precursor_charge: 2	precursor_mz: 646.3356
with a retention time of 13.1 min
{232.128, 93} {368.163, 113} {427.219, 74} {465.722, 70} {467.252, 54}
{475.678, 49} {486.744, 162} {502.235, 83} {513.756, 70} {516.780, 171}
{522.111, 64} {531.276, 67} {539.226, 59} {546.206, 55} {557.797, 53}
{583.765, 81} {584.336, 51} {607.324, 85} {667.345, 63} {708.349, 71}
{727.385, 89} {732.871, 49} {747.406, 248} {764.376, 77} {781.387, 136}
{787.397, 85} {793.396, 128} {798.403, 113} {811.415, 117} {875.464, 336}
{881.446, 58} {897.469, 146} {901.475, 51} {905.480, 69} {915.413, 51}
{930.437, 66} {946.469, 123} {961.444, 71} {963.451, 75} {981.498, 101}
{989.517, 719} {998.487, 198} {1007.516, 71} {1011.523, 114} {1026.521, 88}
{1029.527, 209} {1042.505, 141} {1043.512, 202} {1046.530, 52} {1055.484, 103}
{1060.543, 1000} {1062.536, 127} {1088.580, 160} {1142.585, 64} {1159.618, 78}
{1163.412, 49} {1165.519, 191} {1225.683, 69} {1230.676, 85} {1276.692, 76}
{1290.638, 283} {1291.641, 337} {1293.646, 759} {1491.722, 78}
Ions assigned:
mz,ion
232.128,y2
486.744,b8-NH3^2+
747.406,b6
787.397,y7
875.464,b7
897.469,y8-H2O
989.517,b8
1011.523,y9-H2O
1029.527,y9
1043.512,b9-NH3
1060.543,b9
1142.585,b10-NH3
1159.618,b10
Matches:
1. YVNKEIQNAVN, probability 99%
Modifications: none
Chemical formula: C56H90N16O19
Calculated mass: 1290.6568 Da
Mass error: -0.1 ppm
Explained intensity: 38%
Bonds covered: 7 of 10
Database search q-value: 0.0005
Protein match: Clusterin (CLU, P10909)
Location: 41-51
Peptide ends: one end was not made by the enzyme

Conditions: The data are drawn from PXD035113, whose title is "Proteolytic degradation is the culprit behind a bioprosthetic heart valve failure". Derived from Homo sapiens. Digestion of the proteins employed trypsin. Source instrument: maXis.